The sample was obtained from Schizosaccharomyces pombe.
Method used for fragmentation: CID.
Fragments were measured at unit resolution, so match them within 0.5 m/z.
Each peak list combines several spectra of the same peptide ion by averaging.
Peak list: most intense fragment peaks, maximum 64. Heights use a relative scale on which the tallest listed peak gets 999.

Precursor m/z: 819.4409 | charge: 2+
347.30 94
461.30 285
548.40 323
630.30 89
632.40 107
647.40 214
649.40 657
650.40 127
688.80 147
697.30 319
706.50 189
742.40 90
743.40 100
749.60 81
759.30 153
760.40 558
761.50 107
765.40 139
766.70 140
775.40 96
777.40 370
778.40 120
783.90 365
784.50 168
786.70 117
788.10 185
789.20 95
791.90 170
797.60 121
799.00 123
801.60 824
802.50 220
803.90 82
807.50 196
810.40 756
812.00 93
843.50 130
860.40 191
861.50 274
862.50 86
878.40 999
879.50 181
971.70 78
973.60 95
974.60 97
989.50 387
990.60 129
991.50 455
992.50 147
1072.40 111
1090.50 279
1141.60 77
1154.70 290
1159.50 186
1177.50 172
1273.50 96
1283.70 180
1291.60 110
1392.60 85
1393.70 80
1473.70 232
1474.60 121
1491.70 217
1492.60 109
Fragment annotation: 347.30 (y3 +TVK) | 461.30 (y4 +N) | 548.40 (y5 +S) | 649.40 (y6 +T) | 777.40 (y7 +Q) | 878.40 (y8 +T) | 991.50 (y9 +I) | 1154.70 (y10 +Y) | 1283.70 (y11 +E) | 706.50 (y12++ +Q) | 647.40 (b5) | 760.40 (b6 +I) | 861.50 (b7 +T) | 989.50 (b8 +Q) | 1090.50 (b9 +T) | 1177.50 (b10 +S) | 1291.60 (b11 +N) | 1392.60 (b12 +T) | 1491.70 (b13 +V) | 860.40 (y8-H2O) | 697.30 (y12-H2O++) | 630.30 (b5-NH3) | 742.40 (b6-H2O) | 743.40 (b6-NH3) | 843.50 (b7-H2O) | 971.70 (b8-H2O) | 1159.50 (b10-H2O) | 1473.70 (b13-H2O) | 810.40 (precursor-H2O++) | 650.40 (y6 M+1) | 761.50 (b6 M+1) | 778.40 (y7 M+1) | 862.50 (b7 M+1) | 879.50 (y8 M+1) | 990.60 (b8 M+1) | 992.50 (y9 M+1) | 1474.60 (b13-H2O M+1) | 1492.60 (b13 M+1)
Peptide call: ILQEYITQTSNTVK [99%]
Mods: none; Monoisotopic mass: 1636.8672 Da; Matched intensity: 69%; Bonds covered: 12 of 13; From protein: AP-1 complex subunit mu-1 (apm1, Q9HFE5); Location: 130-143; Protein's organism: Schizosaccharomyces pombe; Order not shown by the fragments: none